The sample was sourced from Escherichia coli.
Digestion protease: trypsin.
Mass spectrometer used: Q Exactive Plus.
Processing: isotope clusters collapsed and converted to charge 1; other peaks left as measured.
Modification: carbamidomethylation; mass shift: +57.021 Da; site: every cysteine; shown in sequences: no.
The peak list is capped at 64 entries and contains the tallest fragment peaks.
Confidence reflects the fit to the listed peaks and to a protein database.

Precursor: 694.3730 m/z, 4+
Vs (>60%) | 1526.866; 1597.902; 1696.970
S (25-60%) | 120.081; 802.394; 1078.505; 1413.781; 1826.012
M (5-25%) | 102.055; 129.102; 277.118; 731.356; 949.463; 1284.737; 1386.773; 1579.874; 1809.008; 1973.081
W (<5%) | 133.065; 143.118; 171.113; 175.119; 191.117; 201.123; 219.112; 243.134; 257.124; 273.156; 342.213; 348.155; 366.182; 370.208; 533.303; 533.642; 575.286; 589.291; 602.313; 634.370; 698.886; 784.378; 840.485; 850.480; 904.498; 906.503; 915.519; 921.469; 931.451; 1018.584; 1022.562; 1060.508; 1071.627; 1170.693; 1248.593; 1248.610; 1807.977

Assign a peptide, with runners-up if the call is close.
SGKSELEAFEVALENVRPTVEVKSR
How sure: 99%

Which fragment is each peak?
y1 175.119, y8 915.519, y9 1071.627, y10 1170.693, y11 1284.737, y12 1413.781, y13 1526.866, y14 1597.902, y14+++ 533.303, y15 1696.970, y16 1826.012, y17 1973.081, y18++ 1022.562, b3 273.156, b6 602.313, b7 731.356, b7++ 366.182, b8 802.394, b9 949.463, b10 1078.505, b11++ 589.291, b12 1248.610, y12-NH3++ 698.886, y16-H2O++ 904.498, b8-H2O 784.378, b9-H2O 931.451, b17-H2O++ 921.469, int VA-CO 143.118, int VA 171.113, int AF-CO 191.117, int TV 201.123, int AF 219.112, int EL 243.134, int FE 277.118, int EAF 348.155, imm(E) 102.055, imm(F) 120.081, y14+++ isotope 533.642

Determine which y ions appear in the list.
y1, y8, y9, y10, y11, y12, y13, y14, y15, y16, y17 and y18.

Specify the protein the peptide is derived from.
Small ribosomal subunit protein uS7 (rpsG, P66607), residues 54 to 78.

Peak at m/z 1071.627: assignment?
The m/z 1071.627 peak is y9, meaning the last 9 residues (RPTVEVKSR), charge 1+.

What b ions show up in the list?
b3, b6, b7, b8, b9, b10, b11 and b12.